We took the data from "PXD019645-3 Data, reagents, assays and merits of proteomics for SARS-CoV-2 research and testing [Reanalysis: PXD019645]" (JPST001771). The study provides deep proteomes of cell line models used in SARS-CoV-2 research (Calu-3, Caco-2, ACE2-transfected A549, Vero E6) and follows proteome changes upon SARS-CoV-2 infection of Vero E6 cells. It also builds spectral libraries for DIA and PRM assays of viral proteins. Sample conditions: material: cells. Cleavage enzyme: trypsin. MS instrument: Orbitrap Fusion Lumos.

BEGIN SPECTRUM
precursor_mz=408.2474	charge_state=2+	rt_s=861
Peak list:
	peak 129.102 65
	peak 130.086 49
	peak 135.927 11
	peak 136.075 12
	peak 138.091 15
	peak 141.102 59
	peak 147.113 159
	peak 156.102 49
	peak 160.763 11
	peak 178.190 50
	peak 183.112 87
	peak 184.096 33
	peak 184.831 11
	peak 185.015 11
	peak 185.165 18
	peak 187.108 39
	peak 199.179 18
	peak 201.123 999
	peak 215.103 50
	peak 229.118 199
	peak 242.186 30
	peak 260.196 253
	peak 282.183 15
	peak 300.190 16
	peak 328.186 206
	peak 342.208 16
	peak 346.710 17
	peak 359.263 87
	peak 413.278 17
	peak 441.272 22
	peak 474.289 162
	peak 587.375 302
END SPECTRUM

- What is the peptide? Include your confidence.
  DLLDVLK (0.98)

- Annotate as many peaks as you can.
  y1-18 = 129.102; y1-17 = 130.086; y1 = 147.113; int(DV-28) = 187.108; a2 = 201.123; int(DV) = 215.103; b2 = 229.118; y2-18 = 242.186; y2 = 260.196; int(LDV) = 328.186; y3 = 359.263; int(LLDV) = 441.272; y4 = 474.289; y5 = 587.375

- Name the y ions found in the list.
  y1, y2, y3, y4 and y5.

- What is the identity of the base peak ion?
  What appears at m/z 201.123 is a2, namely the first 2 residues (DL), charge 1+, minus CO.

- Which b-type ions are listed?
  b2.

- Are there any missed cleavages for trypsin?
  Missed cleavages: none.